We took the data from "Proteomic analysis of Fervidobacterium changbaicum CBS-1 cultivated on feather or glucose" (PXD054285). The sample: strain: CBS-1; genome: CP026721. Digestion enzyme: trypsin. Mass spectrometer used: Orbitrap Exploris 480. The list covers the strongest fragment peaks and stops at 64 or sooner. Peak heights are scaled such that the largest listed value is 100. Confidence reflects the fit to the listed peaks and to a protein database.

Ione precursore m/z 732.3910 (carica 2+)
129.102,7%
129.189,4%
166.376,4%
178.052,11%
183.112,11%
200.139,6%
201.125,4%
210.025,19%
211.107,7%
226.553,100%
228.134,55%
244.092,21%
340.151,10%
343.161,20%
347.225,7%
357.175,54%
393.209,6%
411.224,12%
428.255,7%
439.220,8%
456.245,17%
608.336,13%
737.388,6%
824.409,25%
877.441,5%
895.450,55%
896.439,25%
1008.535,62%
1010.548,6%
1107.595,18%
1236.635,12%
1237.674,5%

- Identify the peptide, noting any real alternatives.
  LNEVIASENFTVK (0.99)

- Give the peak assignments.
  1008.535 -> y9, 895.450 -> y8, 228.134 -> b2, 357.175 -> b3, 824.409 -> y7, 244.092 -> internal NE, 343.161 -> internal NEV, 1107.595 -> y10, 456.245 -> b4, 608.336 -> y5, 1236.635 -> y11, 340.151 -> b3-NH3, 439.220 -> b4-NH3, 211.107 -> b2-NH3, 347.225 -> y3, 129.102 -> y1-H2O, 737.388 -> y6, 200.139 -> a2, 877.441 -> y8-H2O

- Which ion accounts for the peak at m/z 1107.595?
  m/z 1107.595 corresponds to y10, i.e. the last 10 residues (VIASENFTVK), charge 1+.

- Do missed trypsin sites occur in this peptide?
  No.

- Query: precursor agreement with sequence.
  The theoretical value, m/z 732.3907, yields a relative error of +0.5 ppm.

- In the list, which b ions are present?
  b2, b3 and b4.